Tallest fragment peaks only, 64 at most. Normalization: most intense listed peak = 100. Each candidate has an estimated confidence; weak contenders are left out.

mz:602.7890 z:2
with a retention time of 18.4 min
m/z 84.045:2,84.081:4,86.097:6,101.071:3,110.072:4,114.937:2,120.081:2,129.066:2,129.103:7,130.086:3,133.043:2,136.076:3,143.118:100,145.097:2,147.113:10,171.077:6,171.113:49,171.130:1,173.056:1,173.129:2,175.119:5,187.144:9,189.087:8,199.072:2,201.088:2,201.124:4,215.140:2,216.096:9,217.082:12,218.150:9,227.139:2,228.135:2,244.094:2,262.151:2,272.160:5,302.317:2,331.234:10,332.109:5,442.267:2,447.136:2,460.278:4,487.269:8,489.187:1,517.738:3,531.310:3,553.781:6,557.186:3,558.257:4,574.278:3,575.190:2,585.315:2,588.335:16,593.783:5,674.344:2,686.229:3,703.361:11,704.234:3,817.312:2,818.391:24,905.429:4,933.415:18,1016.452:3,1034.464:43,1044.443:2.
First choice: AVTDDDGAELAK
ID confidence: 99%
Modifications: none
Elemental formula: C49H81N13O22
Error: +1.3 ppm
Matched intensity: 79%
Backbone bonds with an ion: 10 of 11
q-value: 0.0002
Measured neutral mass: 1203.563 Da
Order taken from the database: A1-V2
Assignments:
m/z 84.045:2 = Imm-E-H2O,84.081:4 = Imm-K-NH3,86.097:6 = Imm-L/I,101.071:3 = int GA-CO,110.072:4 = ?,114.937:2 = ?,120.081:2 = ?,129.066:2 = int GA,129.103:7 = y1-H2O,130.086:3 = y1-NH3,133.043:2 = ?,136.076:3 = ?,143.118:100 = a2,145.097:2 = ?,147.113:10 = y1,171.077:6 = ?,171.113:49 = b2,171.130:1 = ?,173.056:1 = int DG,173.129:2 = ?,175.119:5 = ?,187.144:9 = ?,189.087:8 = int TD-CO,199.072:2 = int TD-H2O,201.088:2 = int AE,201.124:4 = y2-NH3,215.140:2 = ?,216.096:9 = ?,217.082:12 = int TD,218.150:9 = y2,227.139:2 = ?,228.135:2 = ?,244.094:2 = int DGA,262.151:2 = ?,272.160:5 = b3,302.317:2 = ?,331.234:10 = y3,332.109:5 = int TDD,442.267:2 = y4-H2O,447.136:2 = int TDDD,460.278:4 = y4,487.269:8 = ?,489.187:1 = ?,517.738:3 = y10++,531.310:3 = y5,553.781:6 = ?,557.186:3 = ?,558.257:4 = ?,574.278:3 = ?,575.190:2 = ?,585.315:2 = ?,588.335:16 = y6,593.783:5 = precursor-H2O++,674.344:2 = ?,686.229:3 = ?,703.361:11 = y7,704.234:3 = ?,817.312:2 = ?,818.391:24 = y8,905.429:4 = ?,933.415:18 = y9,1016.452:3 = y10-H2O,1034.464:43 = y10,1044.443:2 = ?.

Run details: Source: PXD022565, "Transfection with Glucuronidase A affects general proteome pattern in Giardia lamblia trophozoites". Taxonomy: Giardia duodenalis assemblage B. Trophozoite pellets lysed in 8 M urea, reduced, alkylated, acetone precipitated, trypsin digested; 500 ng injected in triplicate on EASY-nLC 1000 C18 60 min gradient, Q Exactive HF, top-15 data-dependent acquisition. Digestion protease: trypsin. Fragment spectra were generated by HCD and measured on Q Exactive HF.